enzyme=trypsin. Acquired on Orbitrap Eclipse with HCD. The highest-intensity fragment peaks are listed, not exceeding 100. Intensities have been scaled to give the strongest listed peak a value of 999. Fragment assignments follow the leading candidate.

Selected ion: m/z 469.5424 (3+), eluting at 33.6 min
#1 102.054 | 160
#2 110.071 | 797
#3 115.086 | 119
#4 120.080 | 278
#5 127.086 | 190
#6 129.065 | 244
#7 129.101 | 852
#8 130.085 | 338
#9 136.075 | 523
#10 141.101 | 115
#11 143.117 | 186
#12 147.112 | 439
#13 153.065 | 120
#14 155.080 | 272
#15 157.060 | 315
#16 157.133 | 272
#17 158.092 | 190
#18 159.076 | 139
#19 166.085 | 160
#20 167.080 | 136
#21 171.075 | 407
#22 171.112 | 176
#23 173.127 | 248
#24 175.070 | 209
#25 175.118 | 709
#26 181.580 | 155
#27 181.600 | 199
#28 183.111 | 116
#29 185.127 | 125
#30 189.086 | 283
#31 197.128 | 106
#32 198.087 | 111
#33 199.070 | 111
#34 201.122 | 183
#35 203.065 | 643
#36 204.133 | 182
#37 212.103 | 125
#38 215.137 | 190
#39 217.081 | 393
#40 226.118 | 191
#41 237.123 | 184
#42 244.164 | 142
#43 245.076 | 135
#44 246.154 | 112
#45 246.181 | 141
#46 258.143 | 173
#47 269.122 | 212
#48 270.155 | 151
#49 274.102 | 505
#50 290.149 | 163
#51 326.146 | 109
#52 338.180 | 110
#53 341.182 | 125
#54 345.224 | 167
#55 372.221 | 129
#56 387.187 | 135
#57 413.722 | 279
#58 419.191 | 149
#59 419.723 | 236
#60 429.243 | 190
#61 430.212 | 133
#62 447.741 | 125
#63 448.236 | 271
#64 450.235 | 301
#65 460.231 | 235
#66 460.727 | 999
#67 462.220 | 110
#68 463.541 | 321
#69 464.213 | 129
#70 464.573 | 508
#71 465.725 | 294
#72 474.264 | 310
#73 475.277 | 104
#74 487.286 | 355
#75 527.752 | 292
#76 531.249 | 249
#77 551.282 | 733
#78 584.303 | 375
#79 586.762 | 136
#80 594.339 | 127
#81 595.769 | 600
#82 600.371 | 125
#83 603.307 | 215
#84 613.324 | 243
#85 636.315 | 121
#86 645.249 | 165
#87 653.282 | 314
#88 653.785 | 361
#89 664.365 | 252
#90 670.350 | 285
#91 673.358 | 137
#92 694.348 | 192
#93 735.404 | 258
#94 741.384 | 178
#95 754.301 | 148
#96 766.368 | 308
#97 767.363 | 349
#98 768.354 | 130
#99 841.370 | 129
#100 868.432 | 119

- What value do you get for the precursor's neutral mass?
  Multiplying (m/z − 1.00728) by 3 gives a neutral mass of 1405.605 Da.

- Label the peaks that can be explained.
  m/z 175.118: y1
m/z 430.212: y6++
m/z 465.725: y7++
m/z 531.249: y8++
m/z 595.769: y9++
m/z 653.282: y10++
m/z 217.081: b2
m/z 158.092: y1-NH3
m/z 586.762: y9-H2O++
m/z 199.070: b2-H2O
m/z 189.086: a2
m/z 463.541: p-H2O+++
m/z 102.054: E immonium
m/z 110.071: H immonium
m/z 120.080: F immonium
m/z 653.785: y10++ iso1

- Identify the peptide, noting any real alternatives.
  TDEMAHFDRER 0.99

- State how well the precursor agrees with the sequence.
  We calculate m/z 469.5421, so the error is +0.6 ppm.

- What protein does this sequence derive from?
  Catalase (CAT, P04040), residues 58 to 68; it is shared, with other genes numbering 1.